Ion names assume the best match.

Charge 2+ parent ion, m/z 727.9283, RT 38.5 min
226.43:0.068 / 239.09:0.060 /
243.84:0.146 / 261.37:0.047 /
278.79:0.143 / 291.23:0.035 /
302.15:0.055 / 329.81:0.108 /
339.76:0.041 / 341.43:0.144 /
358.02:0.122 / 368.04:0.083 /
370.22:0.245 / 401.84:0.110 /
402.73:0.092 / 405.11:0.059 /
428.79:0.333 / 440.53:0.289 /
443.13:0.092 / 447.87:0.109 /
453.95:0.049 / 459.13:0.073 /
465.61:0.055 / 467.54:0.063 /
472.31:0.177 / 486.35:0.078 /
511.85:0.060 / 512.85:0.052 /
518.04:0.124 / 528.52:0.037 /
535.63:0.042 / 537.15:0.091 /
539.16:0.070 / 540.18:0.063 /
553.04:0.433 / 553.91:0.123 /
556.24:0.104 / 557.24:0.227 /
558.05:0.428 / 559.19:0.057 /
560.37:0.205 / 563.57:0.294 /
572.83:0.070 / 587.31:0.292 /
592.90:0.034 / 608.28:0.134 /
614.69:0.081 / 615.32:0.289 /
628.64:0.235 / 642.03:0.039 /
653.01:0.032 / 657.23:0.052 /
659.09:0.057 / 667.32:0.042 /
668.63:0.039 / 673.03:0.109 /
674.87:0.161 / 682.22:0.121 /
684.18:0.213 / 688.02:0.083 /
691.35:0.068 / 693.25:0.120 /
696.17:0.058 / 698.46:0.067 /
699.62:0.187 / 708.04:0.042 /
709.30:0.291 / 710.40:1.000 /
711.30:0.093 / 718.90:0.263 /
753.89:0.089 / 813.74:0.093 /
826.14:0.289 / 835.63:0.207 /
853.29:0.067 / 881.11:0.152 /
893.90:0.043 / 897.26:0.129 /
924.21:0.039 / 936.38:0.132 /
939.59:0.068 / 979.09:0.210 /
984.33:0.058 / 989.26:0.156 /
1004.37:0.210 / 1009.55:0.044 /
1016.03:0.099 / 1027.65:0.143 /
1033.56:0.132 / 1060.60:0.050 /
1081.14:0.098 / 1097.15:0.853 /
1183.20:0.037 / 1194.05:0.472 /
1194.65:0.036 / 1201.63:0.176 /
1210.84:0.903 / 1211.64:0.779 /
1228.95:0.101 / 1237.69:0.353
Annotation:
- 243.84: y2
- 358.02: y3
- 826.14: y7
- 897.26: y8
- 614.69: y11 2+
- 558.05: b5
- 984.33: b9
- 1097.15: b10
- 453.95: y4-NH3
- 853.29: b8-H2O
- 459.13: a4
- 718.90: p-H2O 2+
- 559.19: b5 isotope
Leading candidate: LLM[+15.9949]LAAQNILNPK (95%)
Chemical formula: C65H115N17O18S
Calculated mass: 1453.8327 Da
Error: +6.4 ppm
Intensity explained: 17%
Cleavages seen: 6 of 12
Residues whose order the peaks leave open: M3-A5, Q7-I9, P12-K13

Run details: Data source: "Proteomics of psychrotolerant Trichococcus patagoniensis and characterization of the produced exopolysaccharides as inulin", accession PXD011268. The sample derives from Trichococcus patagoniensis. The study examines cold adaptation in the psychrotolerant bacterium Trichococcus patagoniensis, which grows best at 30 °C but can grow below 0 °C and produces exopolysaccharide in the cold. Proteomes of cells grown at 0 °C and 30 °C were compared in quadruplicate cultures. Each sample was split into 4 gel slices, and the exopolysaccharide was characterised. Experimental condition: strain: DSM 18806T; material: cells; treatment: growth at 30 °C; extract: French press lysate, in-gel tryptic digest; fraction: gel slice a. The digesting enzyme was trypsin. Mass spectrometer: LTQ Orbitrap. Fragmentation method: CID. Expect fragment mass errors of up to 0.5 m/z.